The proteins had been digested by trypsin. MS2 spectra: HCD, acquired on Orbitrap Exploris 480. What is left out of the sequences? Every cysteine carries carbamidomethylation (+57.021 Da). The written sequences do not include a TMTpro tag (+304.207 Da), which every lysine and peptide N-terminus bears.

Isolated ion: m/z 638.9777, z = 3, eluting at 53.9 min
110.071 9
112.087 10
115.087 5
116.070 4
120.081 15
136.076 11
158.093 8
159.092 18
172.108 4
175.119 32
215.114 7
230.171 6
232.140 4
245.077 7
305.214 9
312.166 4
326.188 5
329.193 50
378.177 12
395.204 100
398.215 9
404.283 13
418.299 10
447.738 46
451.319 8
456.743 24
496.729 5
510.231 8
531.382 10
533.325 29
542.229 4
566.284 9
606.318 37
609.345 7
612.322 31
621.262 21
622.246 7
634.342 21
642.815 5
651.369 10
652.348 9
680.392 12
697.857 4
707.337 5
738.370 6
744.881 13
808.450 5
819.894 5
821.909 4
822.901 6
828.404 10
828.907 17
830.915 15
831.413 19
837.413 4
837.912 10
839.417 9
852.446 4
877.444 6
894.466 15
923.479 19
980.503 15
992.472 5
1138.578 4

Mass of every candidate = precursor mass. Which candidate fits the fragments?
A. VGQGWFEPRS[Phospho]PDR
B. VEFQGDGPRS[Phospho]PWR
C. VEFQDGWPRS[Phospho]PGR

C

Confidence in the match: 99%
Interpreted peaks:
329.19 y3
447.74 y8-H3PO4 2+
606.32 p-H3PO4 3+
175.12 y1
533.33 b2
923.48 b5
159.09 imm. W
120.08 imm. F
980.50 b6
894.47 y8-H3PO4
404.28 b1
744.88 b10-H3PO4 2+
680.39 b3
112.09 imm. R-NH3
651.37 y6-H3PO4
305.21 tag ion
398.22 y4-H3PO4
158.09 y1-NH3
215.11 y2-NH3
642.82 y11-H3PO4 2+
326.19 y6-H3PO4 2+
808.45 b4
496.73 y8 2+
707.34 y12-H3PO4 2+
312.17 y3-NH3
232.14 y2